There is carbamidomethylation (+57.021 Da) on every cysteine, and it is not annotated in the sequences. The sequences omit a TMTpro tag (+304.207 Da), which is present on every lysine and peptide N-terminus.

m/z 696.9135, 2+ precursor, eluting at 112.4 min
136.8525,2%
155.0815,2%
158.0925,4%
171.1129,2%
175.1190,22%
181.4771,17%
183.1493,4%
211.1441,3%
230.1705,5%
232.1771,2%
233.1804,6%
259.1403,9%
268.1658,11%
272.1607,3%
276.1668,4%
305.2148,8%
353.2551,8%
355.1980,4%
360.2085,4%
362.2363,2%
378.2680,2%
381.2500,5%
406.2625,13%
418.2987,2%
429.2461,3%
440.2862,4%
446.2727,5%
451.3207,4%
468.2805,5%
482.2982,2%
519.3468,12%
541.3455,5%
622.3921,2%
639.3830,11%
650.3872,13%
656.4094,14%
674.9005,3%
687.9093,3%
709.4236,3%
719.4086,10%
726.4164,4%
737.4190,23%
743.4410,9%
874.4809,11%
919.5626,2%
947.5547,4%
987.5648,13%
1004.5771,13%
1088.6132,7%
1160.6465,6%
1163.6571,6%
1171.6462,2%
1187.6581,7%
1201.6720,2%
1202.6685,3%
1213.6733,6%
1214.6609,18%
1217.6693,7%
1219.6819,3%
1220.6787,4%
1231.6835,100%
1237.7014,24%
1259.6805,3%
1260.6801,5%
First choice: TLMSPLGITR
Confidence in the match: 0.99
Lower-ranked matches: none found
Matched intensity: 47%
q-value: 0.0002
Peak labels: 158.0925 [y1-NH3] | 175.1190 [y1] | 259.1403 [y2-NH3] | 268.1658 [PLG internal] | 272.1607 [GIT internal] | 276.1668 [y2] | 305.2148 [whole tag] | 355.1980 [SPLG internal] | 378.2680 [a1] | 381.2500 [PLGI internal] | 406.2625 [b1] | 429.2461 [y4-NH3] | 446.2727 [y4] | 482.2982 [PLGIT internal] | 519.3468 [b2] | 541.3455 [y5-H2O] | 622.3921 [a3] | 639.3830 [y6-NH3] | 650.3872 [b3] | 656.4094 [y6] | 687.9093 [p-H2O^2] | 709.4236 [a4] | 719.4086 [b4-H2O] | 726.4164 [y7-NH3] | 737.4190 [b4] | 743.4410 [y7] | 874.4809 [y8] | 919.5626 [a6] | 947.5547 [b6] | 987.5648 [y9] | 1004.5771 [b7]

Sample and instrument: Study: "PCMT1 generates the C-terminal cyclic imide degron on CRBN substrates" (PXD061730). The study's record names Homo sapiens and Mus musculus. Conditions of this sample: run type: fraction series; material: hippocampus; tmt channels: wild type and Crbn knockout mice (4 each); fraction: 10. Enzyme used for proteolysis: trypsin. Instrument = Orbitrap Eclipse; fragmentation = HCD.